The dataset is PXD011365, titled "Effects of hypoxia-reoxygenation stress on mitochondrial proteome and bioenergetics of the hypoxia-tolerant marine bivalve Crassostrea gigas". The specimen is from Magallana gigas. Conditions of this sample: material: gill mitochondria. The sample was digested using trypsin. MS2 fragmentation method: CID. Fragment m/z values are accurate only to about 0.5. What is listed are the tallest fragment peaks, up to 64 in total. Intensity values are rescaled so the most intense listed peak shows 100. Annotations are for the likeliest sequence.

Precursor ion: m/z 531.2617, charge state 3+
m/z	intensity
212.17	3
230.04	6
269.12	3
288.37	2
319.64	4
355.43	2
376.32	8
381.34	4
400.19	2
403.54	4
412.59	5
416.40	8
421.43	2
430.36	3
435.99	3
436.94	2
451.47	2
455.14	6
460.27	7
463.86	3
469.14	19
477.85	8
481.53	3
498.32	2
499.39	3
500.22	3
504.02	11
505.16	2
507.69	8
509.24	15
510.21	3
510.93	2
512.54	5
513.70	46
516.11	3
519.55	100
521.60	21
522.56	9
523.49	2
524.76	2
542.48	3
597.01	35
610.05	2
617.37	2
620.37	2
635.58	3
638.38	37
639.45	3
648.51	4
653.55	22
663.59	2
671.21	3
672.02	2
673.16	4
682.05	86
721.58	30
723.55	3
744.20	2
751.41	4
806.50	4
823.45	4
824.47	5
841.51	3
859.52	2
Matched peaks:
381.34: y3
509.24: y4
638.38: y5
751.41: y6
376.32: y6++
597.01: y10++
682.05: y12++
230.04: b2
400.19: b4
841.51: b8
477.85: b9++
620.37: y5-H2O
212.17: b2-H2O
653.55: y11++ or b6
510.21: y4 isotope
639.45: y5 isotope
Proposed peptide: DNGIRPSTIEQM(ox)SK
Estimated confidence: very strong
Mods: oxidation on M12 | Molecular formula: C64H110N20O25S | Theoretical neutral mass: 1590.7672 Da | Precursor mass error: -2.4 ppm | Explained intensity: 40% | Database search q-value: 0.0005 | Measured neutral mass: 1590.763 Da